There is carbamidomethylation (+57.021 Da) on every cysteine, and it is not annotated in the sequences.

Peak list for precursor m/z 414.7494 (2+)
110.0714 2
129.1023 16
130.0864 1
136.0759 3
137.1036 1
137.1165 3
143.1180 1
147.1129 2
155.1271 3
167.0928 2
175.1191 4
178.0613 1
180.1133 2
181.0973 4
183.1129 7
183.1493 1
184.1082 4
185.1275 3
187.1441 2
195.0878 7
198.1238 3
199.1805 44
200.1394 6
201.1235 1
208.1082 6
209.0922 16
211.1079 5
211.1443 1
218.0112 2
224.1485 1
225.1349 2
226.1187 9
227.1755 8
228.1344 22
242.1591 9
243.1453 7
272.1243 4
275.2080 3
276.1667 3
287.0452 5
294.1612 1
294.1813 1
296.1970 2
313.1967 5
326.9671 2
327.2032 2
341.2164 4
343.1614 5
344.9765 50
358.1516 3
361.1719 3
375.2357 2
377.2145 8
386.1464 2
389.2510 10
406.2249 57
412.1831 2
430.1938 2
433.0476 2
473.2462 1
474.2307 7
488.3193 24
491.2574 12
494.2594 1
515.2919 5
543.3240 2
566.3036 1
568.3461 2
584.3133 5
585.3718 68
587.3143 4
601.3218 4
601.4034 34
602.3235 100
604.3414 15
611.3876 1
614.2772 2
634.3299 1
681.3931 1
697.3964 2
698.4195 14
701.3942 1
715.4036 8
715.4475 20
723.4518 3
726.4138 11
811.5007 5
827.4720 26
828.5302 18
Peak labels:
| m/z | ion |
|---|---|
| 155.1271 | y1 |
| 242.1591 | y2 |
| 313.1967 | y3 |
| 515.2919 | y5 |
| 602.3235 | y6 |
| 715.4036 | y7 |
| 227.1755 | b2 |
| 137.1165 | y1-H2O |
| 224.1485 | y2-H2O |
| 225.1349 | y2-NH3 |
| 584.3133 | y6-H2O |
| 697.3964 | y7-H2O |
| 296.1970 | b3-H2O |
| 199.1805 | a2 |
| 361.1719 | internal STTA |
Best candidate: IISTTASK(+8)
Confidence in the match: 0.99
Chemical formula: C29[13C]6H65N7[15N]2O13
Cleavages seen: 6 of 7

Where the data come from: The sample was obtained from Homo sapiens. Sample conditions: strain: Jurkat T cells with heavy-labelled Raji B cells; material: PD-1-OST affinity-purified complexes from cell lysate; extract: Strep-Tactin affinity purification. The proteins underwent trypsin digestion. Mass spectrometer: Orbitrap Fusion Lumos. Fragment peaks have been charge-reduced to 1+ wherever their charge could be determined.